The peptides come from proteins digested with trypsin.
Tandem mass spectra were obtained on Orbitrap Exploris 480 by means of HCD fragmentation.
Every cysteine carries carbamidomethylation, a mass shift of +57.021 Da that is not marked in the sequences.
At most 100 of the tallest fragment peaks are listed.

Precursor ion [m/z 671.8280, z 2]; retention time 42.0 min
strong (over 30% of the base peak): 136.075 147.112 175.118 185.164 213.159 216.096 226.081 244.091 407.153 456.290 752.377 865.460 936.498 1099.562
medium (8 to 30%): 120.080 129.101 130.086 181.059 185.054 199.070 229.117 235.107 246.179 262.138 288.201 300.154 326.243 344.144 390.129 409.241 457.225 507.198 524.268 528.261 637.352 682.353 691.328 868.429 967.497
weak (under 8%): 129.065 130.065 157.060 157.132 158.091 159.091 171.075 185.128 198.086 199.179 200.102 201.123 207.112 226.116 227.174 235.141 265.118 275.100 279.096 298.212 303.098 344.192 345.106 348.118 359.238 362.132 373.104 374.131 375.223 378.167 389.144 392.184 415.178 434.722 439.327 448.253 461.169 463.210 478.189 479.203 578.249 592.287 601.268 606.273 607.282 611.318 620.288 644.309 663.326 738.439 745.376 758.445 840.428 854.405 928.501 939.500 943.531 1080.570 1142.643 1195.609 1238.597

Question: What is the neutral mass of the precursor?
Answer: In daltons, 1341.641, from (m/z − 1.00728) × 2.

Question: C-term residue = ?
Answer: Residue: lysine (K).

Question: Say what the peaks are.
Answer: a_2 at 216.096, b_2 at 244.091, imm Y at 136.075, y_8 at 936.498, b_3 at 407.153, y_1 at 147.112, y_9 at 1099.562, y_7 at 865.460, b_2-H2O at 226.081, y_6 at 752.377, y_5 at 637.352, y_3 at 409.241, y_1-H2O at 129.101, int(DLD) at 344.144, y_1-NH3 at 130.086, y_4 at 524.268, y_2 at 246.179, int(LDLD) at 457.225, b_3-NH3 at 390.129, int(LD) at 229.117, int(ALD) at 300.154, int(YA) at 235.107, int(DY) at 279.096, int(YA-CO) at 207.112, int(AL) at 185.128, int(AL-CO) at 157.132, b_4 at 478.189, int(LD-CO) at 201.123, b_3-H2O at 389.144

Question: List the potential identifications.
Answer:
* NEYALDLDYVK (confidence 0.99)

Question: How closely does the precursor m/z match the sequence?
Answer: Theoretical m/z 671.8299; mass error -2.8 ppm.

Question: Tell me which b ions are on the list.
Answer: b2, b3 and b4.